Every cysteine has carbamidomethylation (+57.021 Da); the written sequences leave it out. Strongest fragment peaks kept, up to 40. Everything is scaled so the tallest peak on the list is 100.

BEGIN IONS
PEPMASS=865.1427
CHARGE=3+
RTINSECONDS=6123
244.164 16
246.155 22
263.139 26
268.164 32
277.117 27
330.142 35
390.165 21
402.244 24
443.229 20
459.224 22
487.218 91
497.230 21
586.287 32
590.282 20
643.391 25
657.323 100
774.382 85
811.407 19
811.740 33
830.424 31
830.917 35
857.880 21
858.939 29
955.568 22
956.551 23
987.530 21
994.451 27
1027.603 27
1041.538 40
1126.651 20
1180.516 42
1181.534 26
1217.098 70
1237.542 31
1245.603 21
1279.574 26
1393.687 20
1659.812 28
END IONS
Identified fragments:
* 246.155 = y2 +AR
* 402.244 = y4 +GV
* 643.391 = y6 +QL
* 955.568 = y9 +QAI
* 487.218 = b4
* 586.287 = b5 +V
* 657.323 = b6 +A
* 459.224 = a4
Best match: [Gln->pyro-Glu]-QFDIVALVQGGGLTGQAQAIQLGVAR
How sure: fairly high, 90%
PTMs: cyclisation to pyroglutamate on the N-terminus; Chemical formula: C115H189N33O35; Calculated monoisotopic mass: 2592.4024 Da; Mass error: +1.5 ppm; Intensity explained: 27%; Organism: Phaeodactylum tricornutum; Observed mass: 2592.406 Da

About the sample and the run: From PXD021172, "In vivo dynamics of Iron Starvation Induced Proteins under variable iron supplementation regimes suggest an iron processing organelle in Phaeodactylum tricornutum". organism=Phaeodactylum tricornutum. Cells grown in Mf medium, then 3 days iron-deficient ± 1 µM Ga(III)-DFCH; sonication with digitonin, acetone precipitation, trypsin digestion, ZipTip desalting; nanoLC C18 50 cm, 2 h gradient, Q Exactive Plus, HCD Top20 DDA. Experimental condition: material: cells. Protease for the digest: trypsin. Instrument used: Q Exactive Plus.